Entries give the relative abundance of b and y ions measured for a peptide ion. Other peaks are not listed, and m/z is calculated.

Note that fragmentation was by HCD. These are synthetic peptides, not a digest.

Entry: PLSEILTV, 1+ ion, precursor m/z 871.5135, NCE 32
- 211.144|10 b2
- 298.176|12 b3
- 427.219|100 b4
- 540.303|93 b5
- 653.387|91 b6
- 754.435|36 b7

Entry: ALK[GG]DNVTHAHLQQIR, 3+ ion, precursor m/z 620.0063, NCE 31
- 175.119|10 y1
- 185.128|11 b2
- 397.735|7 y6²⁺
- 416.262|3 y3
- 427.266|24 b3
- 433.254|6 y7²⁺
- 501.783|15 y8²⁺
- 542.293|3 b4
- 544.320|12 y4
- 552.307|20 y9²⁺
- 601.841|9 y10²⁺
- 657.404|14 y5
- 658.863|26 y11²⁺
- 716.376|100 y12²⁺
- 721.879|4 b12²⁺
- 794.463|22 y6
- 837.445|89 y13²⁺
- 865.500|14 y7
- 1002.559|8 y8
- 1103.607|5 y9

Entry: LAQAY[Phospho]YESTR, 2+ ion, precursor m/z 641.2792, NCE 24
- 175.119|2 y1
- 185.128|15 b2
- 276.167|4 y2
- 313.187|24 b3
- 363.199|14 y3
- 384.224|9 b4
- 449.671|2 y6²⁺
- 485.189|2 y7²⁺
- 492.241|9 y4
- 549.219|100 y8²⁺
- 584.737|30 y9²⁺
- 627.254|7 b5
- 655.305|19 y5
- 790.317|2 b6
- 898.334|33 y6
- 919.360|3 b7
- 969.371|67 y7
- 1097.430|6 y8
- 1168.467|4 y9

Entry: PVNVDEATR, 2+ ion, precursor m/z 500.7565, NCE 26
- 175.119|3 y1
- 197.128|43 b2
- 276.167|1 y2
- 311.171|23 b3
- 347.204|5 y3
- 410.240|7 b4
- 452.230|2 y8²⁺
- 476.246|12 y4
- 525.267|4 b5
- 591.273|29 y5
- 690.342|18 y6
- 804.385|100 y7
- 903.453|18 y8

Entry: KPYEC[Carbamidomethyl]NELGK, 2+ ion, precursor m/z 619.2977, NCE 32
- 147.113|28 y1
- 204.134|86 y2
- 226.155|28 b2
- 317.218|33 y3
- 389.218|9 b3
- 396.671|2 b6²⁺
- 446.261|5 y4
- 461.192|8 b7²⁺
- 506.724|3 y8²⁺
- 518.261|6 b4
- 546.245|3 b9²⁺
- 555.250|89 y9²⁺
- 560.304|8 y5
- 678.292|4 b5
- 720.334|24 y6
- 792.334|10 b6
- 849.377|34 y7
- 921.377|33 b7
- 1012.440|50 y8
- 1034.461|24 b8
- 1091.483|16 b9
- 1109.493|100 y9

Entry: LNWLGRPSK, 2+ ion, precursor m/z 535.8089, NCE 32
- 147.113|5 y1
- 228.134|56 b2
- 234.145|2 y2
- 331.198|11 y3
- 414.214|28 b3
- 422.245|28 y7²⁺
- 479.267|28 y8²⁺
- 487.299|4 y4
- 527.298|27 b4
- 544.320|100 y5
- 657.404|76 y6
- 740.420|6 b6
- 843.484|71 y7
- 924.505|2 b8
- 957.526|14 y8